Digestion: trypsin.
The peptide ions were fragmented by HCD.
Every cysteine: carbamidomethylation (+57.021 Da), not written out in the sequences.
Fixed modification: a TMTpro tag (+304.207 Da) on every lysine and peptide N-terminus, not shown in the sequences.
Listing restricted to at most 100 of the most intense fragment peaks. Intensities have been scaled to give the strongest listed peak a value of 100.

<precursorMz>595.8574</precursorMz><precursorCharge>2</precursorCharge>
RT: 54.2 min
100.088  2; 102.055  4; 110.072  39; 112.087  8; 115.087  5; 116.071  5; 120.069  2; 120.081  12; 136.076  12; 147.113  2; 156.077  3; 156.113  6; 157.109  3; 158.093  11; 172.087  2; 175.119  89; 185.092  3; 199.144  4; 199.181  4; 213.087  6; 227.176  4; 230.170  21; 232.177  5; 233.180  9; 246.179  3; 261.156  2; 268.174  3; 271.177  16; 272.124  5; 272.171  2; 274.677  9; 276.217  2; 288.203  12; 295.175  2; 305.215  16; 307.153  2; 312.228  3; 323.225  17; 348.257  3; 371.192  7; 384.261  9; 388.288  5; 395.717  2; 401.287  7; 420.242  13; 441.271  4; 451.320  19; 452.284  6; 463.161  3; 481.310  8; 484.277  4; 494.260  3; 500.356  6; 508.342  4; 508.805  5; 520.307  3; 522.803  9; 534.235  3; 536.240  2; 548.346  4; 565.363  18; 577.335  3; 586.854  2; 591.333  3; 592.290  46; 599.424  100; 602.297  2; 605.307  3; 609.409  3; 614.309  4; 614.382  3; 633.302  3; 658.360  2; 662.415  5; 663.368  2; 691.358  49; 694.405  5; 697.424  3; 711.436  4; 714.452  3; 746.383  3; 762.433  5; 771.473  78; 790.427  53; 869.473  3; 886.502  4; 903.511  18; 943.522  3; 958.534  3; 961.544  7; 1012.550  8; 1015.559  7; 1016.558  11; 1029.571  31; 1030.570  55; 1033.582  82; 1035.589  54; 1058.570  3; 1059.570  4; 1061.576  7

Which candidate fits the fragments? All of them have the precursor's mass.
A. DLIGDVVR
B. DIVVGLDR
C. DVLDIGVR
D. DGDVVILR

D fits best. b and y ions matched in the spectrum: 3 for A, 3 for B, 3 for C and 12 for D.

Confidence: confident, 99%
Annotated peaks:
* 175.119 = y1+
* 288.203 = y2+
* 401.287 = y3+
* 500.356 = y4+
* 599.424 = y5+
* 714.452 = y6+
* 771.473 = y7+
* 420.242 = b1+
* 592.290 = b3+
* 691.358 = b4+
* 790.427 = b5+
* 903.511 = b6+
* 157.109 = y1-H2O+
* 158.093 = y1-NH3+
* 271.177 = y2-NH3+
* 384.261 = y3-NH3+
* 697.424 = y6-NH3+
* 663.368 = a4+
* 762.433 = a5+
* 586.854 = p-H2O++
* 199.144 = internal VV
* 199.181 = internal IL-CO
* 227.176 = internal IL
* 272.124 = internal GDV
* 312.228 = internal VVI
* 371.192 = internal GDVV
* 112.087 = imm(R-NH3)
* 305.215 = cleaved tag